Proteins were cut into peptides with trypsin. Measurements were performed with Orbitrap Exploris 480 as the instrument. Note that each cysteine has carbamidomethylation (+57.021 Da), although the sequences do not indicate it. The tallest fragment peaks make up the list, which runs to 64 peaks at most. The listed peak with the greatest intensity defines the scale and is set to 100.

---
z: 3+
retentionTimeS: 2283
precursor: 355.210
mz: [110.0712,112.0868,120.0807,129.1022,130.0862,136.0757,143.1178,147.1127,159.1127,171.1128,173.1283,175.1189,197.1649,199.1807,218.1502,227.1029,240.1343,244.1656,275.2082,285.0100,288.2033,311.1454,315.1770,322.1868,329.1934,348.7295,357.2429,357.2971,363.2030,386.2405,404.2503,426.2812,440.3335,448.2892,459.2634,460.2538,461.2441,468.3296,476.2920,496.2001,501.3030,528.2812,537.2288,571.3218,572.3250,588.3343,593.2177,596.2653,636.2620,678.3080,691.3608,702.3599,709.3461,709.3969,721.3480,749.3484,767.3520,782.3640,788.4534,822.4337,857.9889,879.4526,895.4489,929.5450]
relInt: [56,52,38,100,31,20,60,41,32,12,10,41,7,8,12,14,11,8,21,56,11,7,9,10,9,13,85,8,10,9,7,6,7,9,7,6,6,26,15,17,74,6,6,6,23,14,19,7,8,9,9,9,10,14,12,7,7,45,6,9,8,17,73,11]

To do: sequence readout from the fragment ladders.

For the precursor at m/z 355.210 in charge state 3+, the neutral mass is 1062.608 Da.

The y ladder begins at 19.018 (water plus a proton) and is read from the C-terminus:
y1 147.1127: +128.0949 = K
y2 275.2082: +128.0955 = K
y3 404.2503: +129.0421 = E
y4 501.3030: +97.0527 = P
y5 588.3343: +87.0313 = S
y7 788.4534: +200.1191 = a gap consistent with L/I + S, or T + V
Whole peptide (MH+) minus the last y ion: 275.16 = a gap consistent with F + K

From the N-terminus, the b series, with one proton (1.007) as its origin:
b? 363.2030: +362.1957 = an open gap
b? 476.2920: +113.0890 = L/I

Between the cleavages of b 363.2030 and y 788.4534, by the precursor mass: 87.03 = S

The steps fix [gap 275.16]SLSPEKK, where a mass stands for residues that they leave open. L stands for leucine or isoleucine, which have the same mass.

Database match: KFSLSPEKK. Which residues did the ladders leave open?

275.16 = KF (calculated 275.163)
The peptide's calculated mass is 1062.607 Da.

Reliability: confident, 99%
Matched peaks:
mz,ion
120.0807,imm. F
129.1022,y1-18
130.0862,y1-17
147.1127,y1
275.2082,y2
363.2030,b3
386.2405,y3-18
404.2503,y3
448.2892,a4
459.2634,b8^2
476.2920,b4
501.3030,y4
588.3343,y5
788.4534,y7